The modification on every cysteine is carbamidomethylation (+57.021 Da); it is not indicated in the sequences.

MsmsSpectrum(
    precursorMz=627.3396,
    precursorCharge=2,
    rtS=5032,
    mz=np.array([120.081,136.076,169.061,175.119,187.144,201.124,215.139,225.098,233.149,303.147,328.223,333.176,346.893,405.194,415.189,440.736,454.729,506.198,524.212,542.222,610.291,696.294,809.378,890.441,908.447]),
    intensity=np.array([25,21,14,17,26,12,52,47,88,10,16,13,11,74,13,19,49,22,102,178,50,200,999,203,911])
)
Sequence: SHSTEPGLVLTL
Confidence: 99%
Formula: C55H92N14O19 | Theoretical neutral mass: 1252.6663 Da | Precursor error: -1.3 ppm | Bonds covered: 6 of 11 | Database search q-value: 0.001 | Residues the ladder does not order: S1-H2, S3-E5, P6-G7, T11-L12
Assigned peaks: y2 +TL 233.149, b2 +SH 225.098, b5 +STE 542.222, b7 +PG 696.294, b8 +L 809.378, b8^2 405.194, b9 +V 908.447, b9^2 454.729, y2-18 215.139, y3-18 328.223, b5-18 524.212, b9-18 890.441

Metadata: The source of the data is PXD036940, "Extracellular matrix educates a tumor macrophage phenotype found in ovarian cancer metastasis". Species of origin: Homo sapiens. Experimental condition: clinical group: ovarian cancer metastasis; extract: ECM enrichment, urea solubilization, trypsin digest. The enzyme used for digestion was trypsin. The experiment used Q Exactive as its mass spectrometer.